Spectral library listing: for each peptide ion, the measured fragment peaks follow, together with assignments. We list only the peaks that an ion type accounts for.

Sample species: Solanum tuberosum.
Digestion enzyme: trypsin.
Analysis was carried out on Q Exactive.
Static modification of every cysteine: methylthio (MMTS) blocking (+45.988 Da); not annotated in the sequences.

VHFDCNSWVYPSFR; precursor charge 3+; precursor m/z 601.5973
159.0925: 100 W immonium
506.2730: 68 y4
136.0766: 56 Y immonium
669.3347: 55 y5
768.4030: 35 y6
237.1352: 26 b2
120.0818: 25 F immonium
175.1197: 20 y1
110.0725: 15 H immonium
849.3007: 13 b7
489.2467: 12 y4-NH3
831.2903: 12 b7-H2O
384.2032: 11 b3
409.2193: 11 y3
253.6404: 8 y4++
762.2715: 8 b6
499.2310: 6 b4
652.3065: 5 y5-NH3
209.1394: 5 a2
1035.3831: 4 b8
305.1614: 4 y2-NH3
274.1194: 4 int(SW)
648.2252: 4 b5
400.1645: 4 int(HFD)
285.1359: 4 int(HF)
322.1886: 4 y2
1017.3702: 4 b8-H2O
954.4861: 3 y7
246.1240: 3 int(SW-CO)
1007.3864: 3 a8
488.2616: 3 y4-H2O
Probability: 0.99

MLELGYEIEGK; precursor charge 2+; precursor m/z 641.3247
217.1378: 100 a2
136.0766: 56 Y immonium
245.1270: 41 b2
104.0542: 31 M immonium
908.4620: 26 y8
795.3893: 25 y7
374.1746: 18 b3
204.1344: 18 y2
1037.5150: 16 y9
350.1359: 15 int(GYE)
315.1647: 14 y3-H2O
333.1776: 14 y3
446.2584: 14 y4
575.3067: 10 y5
463.2208: 9 int(ELGY)
738.3621: 8 y6
227.1238: 8 b2-H2O
Probability: 0.99